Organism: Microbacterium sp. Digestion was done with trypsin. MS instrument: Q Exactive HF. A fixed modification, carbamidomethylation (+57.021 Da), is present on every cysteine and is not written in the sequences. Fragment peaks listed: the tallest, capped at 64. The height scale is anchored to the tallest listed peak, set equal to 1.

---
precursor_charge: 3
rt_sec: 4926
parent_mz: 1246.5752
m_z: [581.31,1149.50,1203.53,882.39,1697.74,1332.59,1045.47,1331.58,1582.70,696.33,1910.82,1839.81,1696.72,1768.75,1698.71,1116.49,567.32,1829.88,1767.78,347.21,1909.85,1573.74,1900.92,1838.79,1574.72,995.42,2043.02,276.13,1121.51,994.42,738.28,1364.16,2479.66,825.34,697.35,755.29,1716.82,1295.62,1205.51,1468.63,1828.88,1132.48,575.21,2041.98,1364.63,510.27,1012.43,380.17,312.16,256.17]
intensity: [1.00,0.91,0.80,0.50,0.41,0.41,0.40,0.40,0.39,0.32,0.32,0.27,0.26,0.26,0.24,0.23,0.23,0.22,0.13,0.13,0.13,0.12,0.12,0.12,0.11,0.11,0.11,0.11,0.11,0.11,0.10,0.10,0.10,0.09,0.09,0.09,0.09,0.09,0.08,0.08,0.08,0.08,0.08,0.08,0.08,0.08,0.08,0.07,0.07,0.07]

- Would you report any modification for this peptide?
  None to report.

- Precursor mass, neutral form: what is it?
  3736.704 Da. Working: subtract the proton mass 1.00728 from the m/z, then multiply by 3.

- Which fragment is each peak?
  256.17,int LAA
276.13,b3
312.16,int PDV
347.21,y3
380.17,int GGHQ
510.27,y4
567.32,int PDVLAA
575.21,b6-NH3
581.31,y5
696.33,y6
738.28,b7-NH3
755.29,b7
882.39,y8
994.42,b10-H2O
995.42,b10-NH3
1012.43,b10
1045.47,y9
1116.49,y10
1132.48,b11-NH3
1149.50,b11
1203.53,y11
1331.58,y12
1332.59,y12 iso1
1468.63,y13
1573.74,b15
1582.70,y15
1696.72,y16
1767.78,y17
1828.88,b18
1838.79,y18
1909.85,y19
2041.98,b21

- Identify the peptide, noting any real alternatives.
  GFASDNYSGIHPDVLAAIAAANGGHQSAYGEDAYTAR - 0.99